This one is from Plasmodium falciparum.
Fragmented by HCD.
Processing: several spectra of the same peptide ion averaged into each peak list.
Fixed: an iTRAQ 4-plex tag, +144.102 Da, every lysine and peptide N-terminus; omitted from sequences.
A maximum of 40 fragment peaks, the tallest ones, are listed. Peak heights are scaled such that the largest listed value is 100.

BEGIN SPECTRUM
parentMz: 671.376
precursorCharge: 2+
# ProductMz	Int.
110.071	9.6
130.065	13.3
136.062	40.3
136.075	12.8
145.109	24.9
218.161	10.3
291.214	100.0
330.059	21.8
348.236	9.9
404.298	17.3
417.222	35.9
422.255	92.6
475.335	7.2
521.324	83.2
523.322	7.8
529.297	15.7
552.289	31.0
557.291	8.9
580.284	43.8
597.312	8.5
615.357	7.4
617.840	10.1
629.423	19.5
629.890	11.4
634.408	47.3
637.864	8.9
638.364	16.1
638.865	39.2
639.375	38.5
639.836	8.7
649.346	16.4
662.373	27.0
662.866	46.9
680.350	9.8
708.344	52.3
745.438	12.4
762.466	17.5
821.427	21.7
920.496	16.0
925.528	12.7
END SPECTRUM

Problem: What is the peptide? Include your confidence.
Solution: TGNYQIVMK
Certainty: 0.99
Runners-up: none found

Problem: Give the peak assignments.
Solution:
291.214 y1
422.255 y2
521.324 y3
634.408 y4
762.466 y5
925.528 y6
417.222 b3
580.284 b4
708.344 b5
821.427 b6
920.496 b7
745.438 y5-17
218.161 a1
552.289 a4
680.350 a5
662.373 p-18^2
662.866 p-17^2
136.075 Y immonium
145.109 whole tag

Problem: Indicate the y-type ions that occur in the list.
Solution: y1, y2, y3, y4, y5 and y6.

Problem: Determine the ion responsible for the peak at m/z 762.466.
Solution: For m/z 762.466, the assignment is y5: the last 5 residues (QIVMK), charge 1+.

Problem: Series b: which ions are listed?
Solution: b3, b4, b5, b6 and b7.